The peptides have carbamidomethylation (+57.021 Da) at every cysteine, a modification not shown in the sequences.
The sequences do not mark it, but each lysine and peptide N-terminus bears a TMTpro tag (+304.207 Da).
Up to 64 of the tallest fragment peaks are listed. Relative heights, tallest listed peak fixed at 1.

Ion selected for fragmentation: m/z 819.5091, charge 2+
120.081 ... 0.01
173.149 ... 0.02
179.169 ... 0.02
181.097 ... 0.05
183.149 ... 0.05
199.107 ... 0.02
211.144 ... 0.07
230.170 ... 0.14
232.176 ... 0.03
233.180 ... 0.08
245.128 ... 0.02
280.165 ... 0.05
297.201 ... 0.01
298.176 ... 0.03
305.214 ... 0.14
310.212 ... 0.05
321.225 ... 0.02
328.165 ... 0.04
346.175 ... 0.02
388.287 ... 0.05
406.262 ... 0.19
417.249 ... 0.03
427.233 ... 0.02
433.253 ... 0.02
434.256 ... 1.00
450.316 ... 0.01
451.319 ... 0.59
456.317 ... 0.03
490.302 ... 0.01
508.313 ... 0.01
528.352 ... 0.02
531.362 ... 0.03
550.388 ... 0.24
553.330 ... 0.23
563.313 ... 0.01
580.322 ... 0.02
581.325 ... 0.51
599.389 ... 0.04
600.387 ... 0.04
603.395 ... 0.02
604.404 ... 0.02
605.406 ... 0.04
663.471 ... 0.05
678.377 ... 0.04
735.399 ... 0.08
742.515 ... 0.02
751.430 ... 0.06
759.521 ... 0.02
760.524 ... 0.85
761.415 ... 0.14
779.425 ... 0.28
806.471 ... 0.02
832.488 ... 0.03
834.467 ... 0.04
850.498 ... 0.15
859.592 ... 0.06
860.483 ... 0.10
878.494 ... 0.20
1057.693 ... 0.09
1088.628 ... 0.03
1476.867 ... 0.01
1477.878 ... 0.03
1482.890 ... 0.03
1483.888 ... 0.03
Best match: EFPTVPLVK
Chance of being right: 99%
Mods: only the fixed ones | Formula: C66[13C]14H130N12[15N]4O19 | Theoretical neutral mass: 1637.0049 Da | Precursor mass error: -0.8 ppm | Intensity explained: 84% | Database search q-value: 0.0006 | Precursor neutral mass: 1637.004 Da | Order not shown by the fragments: none
Peak annotations: 120.081 -> imm. F, 181.097 -> PT-H2O internal, 183.149 -> PL-CO internal, 199.107 -> PT internal, 211.144 -> PL internal, 245.128 -> FP internal, 280.165 -> PTV-H2O internal, 298.176 -> PTV internal, 305.214 -> intact tag, 310.212 -> VPL internal, 328.165 -> FPT-H2O internal, 346.175 -> FPT internal, 406.262 -> a1, 434.256 -> b1, 451.319 -> y1, 508.313 -> PTVPL internal, 550.388 -> y2, 553.330 -> a2, 563.313 -> b2-H2O, 581.325 -> b2, 663.471 -> y3, 678.377 -> b3, 742.515 -> y4-H2O, 751.430 -> a4, 760.524 -> y4, 761.415 -> b4-H2O, 779.425 -> b4, 850.498 -> a5, 859.592 -> y5, 860.483 -> b5-H2O, 878.494 -> b5, 1057.693 -> y7, 1088.628 -> b7

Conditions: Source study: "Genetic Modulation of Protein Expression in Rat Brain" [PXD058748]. Source organism: Rattus norvegicus. Experimental condition: material: whole brain. The proteins underwent trypsin digestion. MS instrument: Orbitrap Fusion | fragmentation: HCD.